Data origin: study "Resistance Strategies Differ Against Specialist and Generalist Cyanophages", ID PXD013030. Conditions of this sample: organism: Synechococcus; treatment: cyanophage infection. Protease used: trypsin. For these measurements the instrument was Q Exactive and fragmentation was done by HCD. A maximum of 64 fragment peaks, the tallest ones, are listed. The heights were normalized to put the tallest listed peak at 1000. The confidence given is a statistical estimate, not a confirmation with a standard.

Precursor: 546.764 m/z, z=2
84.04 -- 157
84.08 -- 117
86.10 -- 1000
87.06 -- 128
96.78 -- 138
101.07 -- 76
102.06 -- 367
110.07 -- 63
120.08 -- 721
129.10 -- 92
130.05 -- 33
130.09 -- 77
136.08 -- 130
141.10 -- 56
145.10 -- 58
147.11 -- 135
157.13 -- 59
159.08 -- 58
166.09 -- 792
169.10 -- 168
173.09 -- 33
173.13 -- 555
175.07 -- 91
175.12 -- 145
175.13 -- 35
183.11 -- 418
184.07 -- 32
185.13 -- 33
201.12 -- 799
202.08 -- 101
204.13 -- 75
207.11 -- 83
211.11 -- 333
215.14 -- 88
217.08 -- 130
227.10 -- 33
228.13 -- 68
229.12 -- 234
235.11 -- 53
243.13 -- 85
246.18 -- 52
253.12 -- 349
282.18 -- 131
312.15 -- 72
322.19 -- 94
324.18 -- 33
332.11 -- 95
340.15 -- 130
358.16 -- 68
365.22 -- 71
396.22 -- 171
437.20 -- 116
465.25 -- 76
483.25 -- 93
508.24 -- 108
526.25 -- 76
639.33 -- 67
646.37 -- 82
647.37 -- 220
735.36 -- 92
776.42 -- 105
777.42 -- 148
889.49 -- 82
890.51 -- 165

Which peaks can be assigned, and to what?
imm(L/I): 86.10
a2: 201.12
y1: 166.09
imm(F): 120.08
a1: 102.06
y2: 253.12
b2-H2O: 211.11
b2: 229.12
int PALN: 396.22
int PA: 169.10
imm(E-H2O): 84.04
int PAL: 282.18
y3: 340.15
imm(N): 87.06
b4-H2O: 437.20
b5-H2O: 508.24
int NS: 202.08
int PALNS: 483.25
y7: 735.36
int SS: 175.07
b5: 526.25
int LN: 228.13
b3: 358.16
b6: 639.33
int AL-CO: 157.13
int PA-CO: 141.10
y2-H2O: 235.11
int EP: 227.10
int AL: 185.13
int NS-H2O: 184.07

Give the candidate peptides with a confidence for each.
1. EVEPALNSSF 0.99

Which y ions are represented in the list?
y1, y2, y3 and y7.

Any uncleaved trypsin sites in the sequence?
No.

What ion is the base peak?
The peak at m/z 86.10 is imm(L/I): the immonium ion of leucine or isoleucine.